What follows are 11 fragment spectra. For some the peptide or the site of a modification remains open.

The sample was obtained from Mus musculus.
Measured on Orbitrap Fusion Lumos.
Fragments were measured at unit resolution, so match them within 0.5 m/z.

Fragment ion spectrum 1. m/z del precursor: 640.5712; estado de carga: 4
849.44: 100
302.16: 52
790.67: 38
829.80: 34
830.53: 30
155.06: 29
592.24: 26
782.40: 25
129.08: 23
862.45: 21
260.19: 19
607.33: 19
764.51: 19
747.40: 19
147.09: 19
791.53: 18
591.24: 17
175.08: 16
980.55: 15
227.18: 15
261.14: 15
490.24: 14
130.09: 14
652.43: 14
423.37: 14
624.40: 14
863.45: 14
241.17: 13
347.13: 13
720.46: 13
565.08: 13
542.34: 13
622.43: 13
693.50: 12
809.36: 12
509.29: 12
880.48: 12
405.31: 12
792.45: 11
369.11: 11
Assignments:
m/z 147.09: y1
m/z 261.14: y2
m/z 490.24: y4
m/z 302.16: y5 2+
m/z 747.40: y7
m/z 790.67: y14 2+
m/z 607.33: b5
m/z 809.36: b7
m/z 405.31: b7 2+
m/z 880.48: b8
m/z 509.29: b5-H3PO4
m/z 624.40: b6-H3PO4
m/z 782.40: b8-H3PO4
m/z 862.45: b8-H2O
m/z 720.46: b13-H2O 2+
m/z 129.08: a1 or y1-H2O
m/z 863.45: b8-H2O M+1
Possible identities: {"RGLS(+79.97)LDSAVPEDHQLLGSLTQNK isolated at M+1": "98%"}
Chemical formula: C105H177N32O40P
Monoisotopic mass: 2557.2537 Da

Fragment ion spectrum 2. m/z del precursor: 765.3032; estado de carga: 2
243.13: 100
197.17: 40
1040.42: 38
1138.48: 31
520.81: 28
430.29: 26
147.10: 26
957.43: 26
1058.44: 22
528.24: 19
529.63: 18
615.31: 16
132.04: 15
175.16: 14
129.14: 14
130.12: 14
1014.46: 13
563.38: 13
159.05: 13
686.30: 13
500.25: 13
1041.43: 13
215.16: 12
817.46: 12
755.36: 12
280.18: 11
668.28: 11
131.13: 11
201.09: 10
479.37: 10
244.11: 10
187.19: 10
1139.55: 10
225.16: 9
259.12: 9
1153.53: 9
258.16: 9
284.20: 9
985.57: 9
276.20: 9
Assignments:
m/z 132.04: y1
m/z 175.16: b2
m/z 528.24: b5
m/z 615.31: b6
m/z 686.30: b7
m/z 243.13: y2-H2O
m/z 817.46: y8-H3PO4
m/z 668.28: b7-H2O
m/z 755.36: b8-H3PO4
m/z 957.43: b10-H3PO4
m/z 479.37: b10-H3PO4 2+
m/z 1058.44: b11-H3PO4
m/z 1138.48: b11-H2O
m/z 147.10: a2
m/z 276.20: a3
m/z 500.25: a5
Possible identities: {"SSESHSAS(+79.97)SDTIEL": "55%", "SSESHSASS(+79.97)DTIEL": "40%"}
Localization is not certain.

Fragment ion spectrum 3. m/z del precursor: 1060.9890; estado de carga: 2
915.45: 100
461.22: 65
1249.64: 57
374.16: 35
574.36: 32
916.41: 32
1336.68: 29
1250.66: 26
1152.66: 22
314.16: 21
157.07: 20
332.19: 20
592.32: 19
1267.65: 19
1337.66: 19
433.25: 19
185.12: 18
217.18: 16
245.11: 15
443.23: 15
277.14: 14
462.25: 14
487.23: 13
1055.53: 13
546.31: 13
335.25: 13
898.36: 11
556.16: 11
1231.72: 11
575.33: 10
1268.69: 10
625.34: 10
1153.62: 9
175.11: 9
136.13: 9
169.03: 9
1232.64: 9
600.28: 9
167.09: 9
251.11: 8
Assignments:
m/z 175.11: y1
m/z 592.32: y5
m/z 915.45: y8
m/z 185.12: b2
m/z 332.19: b3
m/z 574.36: b5
m/z 898.36: y8-NH3
m/z 1055.53: y10-H3PO4
m/z 1152.66: y11-H3PO4
m/z 1249.64: y12-H3PO4
m/z 625.34: y12-H3PO4 2+
m/z 1336.68: y13-H3PO4
m/z 167.09: b2-H2O
m/z 314.16: b3-H2O
m/z 556.16: b5-H2O
m/z 433.25: a4
m/z 546.31: a5
m/z 157.07: a2 or y1-H2O
m/z 443.23: b4-H2O or y4-H2O
m/z 461.22: b4 or y4
m/z 916.41: y8 M+1
m/z 1337.66: y13-H3PO4 M+1
Possible identities: {"SPFEIISPPAS(+79.97)PPEMTGQR": "90%", "SPFEIIS(+79.97)PPASPPEMTGQR": "10%"}
Localization is not certain.
Chemical formula: C90H142N23O32PS
Monoisotopic mass: 2119.9650 Da
Precursor mass error: -0.7 ppm

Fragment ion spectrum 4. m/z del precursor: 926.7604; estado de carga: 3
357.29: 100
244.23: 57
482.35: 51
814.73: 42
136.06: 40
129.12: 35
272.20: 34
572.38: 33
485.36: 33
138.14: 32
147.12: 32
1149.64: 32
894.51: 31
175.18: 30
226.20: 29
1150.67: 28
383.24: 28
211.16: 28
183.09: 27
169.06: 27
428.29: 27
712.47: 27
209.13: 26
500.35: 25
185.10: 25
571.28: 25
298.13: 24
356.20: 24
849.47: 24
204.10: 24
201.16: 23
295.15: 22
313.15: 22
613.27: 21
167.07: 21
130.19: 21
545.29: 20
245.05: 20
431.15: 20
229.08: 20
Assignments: none made
Possible identities: unknown

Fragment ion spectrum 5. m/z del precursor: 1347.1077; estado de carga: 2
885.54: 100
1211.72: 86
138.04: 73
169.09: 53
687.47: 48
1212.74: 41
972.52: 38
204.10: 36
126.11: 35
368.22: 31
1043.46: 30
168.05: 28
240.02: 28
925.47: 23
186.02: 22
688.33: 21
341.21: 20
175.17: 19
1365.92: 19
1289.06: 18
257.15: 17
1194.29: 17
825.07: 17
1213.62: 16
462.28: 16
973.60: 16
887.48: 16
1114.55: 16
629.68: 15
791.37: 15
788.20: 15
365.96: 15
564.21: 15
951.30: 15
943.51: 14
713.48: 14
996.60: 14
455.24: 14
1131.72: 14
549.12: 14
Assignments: none made
Possible identities: no reliable match

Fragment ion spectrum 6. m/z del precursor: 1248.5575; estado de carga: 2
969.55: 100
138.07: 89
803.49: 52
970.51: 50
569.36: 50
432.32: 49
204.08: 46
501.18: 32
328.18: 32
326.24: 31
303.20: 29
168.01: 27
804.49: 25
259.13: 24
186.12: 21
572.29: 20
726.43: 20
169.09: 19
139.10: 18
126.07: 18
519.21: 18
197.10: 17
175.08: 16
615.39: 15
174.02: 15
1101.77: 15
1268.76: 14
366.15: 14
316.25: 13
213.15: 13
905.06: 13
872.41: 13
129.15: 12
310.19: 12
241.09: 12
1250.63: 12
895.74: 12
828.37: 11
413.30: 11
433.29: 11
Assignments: none made
Possible identities: none found

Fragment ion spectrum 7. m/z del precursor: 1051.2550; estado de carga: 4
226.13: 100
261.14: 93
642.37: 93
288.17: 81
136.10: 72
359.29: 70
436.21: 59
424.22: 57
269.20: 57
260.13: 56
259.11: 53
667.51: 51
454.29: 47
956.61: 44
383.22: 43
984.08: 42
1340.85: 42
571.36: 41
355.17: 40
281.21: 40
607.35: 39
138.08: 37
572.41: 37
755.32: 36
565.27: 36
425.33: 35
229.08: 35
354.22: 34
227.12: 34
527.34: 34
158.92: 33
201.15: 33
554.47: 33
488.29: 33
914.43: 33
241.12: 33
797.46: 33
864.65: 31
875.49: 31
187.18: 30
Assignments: none made
Possible identities: no confident match

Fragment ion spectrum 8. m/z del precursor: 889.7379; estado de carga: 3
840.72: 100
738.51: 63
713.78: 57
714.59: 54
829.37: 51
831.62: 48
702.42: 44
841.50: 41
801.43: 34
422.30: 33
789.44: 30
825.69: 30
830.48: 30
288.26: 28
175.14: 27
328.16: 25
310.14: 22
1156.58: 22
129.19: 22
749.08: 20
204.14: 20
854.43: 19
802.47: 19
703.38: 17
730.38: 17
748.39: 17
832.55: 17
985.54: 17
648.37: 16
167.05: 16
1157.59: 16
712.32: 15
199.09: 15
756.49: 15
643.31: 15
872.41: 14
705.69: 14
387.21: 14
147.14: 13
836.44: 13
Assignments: none made
Possible identities: no confident match

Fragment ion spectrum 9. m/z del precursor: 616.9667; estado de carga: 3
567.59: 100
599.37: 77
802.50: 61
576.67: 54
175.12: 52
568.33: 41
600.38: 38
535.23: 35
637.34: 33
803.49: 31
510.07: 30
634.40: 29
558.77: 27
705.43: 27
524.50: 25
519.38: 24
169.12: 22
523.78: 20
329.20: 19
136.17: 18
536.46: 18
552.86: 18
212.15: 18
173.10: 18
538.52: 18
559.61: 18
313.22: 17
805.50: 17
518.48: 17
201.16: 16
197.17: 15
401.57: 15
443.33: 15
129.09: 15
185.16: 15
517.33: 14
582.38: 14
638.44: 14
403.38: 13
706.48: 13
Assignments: none made
Possible identities: unknown

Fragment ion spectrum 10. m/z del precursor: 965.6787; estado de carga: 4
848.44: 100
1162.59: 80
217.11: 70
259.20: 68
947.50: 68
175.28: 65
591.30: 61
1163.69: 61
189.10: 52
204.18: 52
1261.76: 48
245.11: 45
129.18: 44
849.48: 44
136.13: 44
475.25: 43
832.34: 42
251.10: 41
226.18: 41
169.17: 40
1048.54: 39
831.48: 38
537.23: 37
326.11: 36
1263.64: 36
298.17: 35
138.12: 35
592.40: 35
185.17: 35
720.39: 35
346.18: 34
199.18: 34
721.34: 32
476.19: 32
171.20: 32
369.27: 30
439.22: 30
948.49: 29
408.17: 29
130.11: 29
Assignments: none made
Possible identities: unidentified

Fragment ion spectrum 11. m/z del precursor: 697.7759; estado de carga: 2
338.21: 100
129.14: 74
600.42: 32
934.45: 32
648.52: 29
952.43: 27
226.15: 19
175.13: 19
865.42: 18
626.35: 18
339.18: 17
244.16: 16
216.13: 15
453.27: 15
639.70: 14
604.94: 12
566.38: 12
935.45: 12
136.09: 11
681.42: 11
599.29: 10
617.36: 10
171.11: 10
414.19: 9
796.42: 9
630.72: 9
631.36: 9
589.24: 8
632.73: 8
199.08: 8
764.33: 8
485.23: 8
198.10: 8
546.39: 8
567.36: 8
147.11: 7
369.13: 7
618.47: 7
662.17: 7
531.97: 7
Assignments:
m/z 175.13: y1
m/z 338.21: y2
m/z 453.27: y3
m/z 566.38: y4
m/z 681.42: y5
m/z 796.42: y6
m/z 599.29: b5
m/z 865.42: y7-H3PO4
m/z 952.43: y8-H3PO4
m/z 199.08: b2-H2O
m/z 414.19: b4-H2O
m/z 136.09: Y immonium
Possible identities: {"ESKSS(+79.97)DDIDYR": "80%", "ESKS(+79.97)SDDIDYR": "15%"}
Localization is not certain.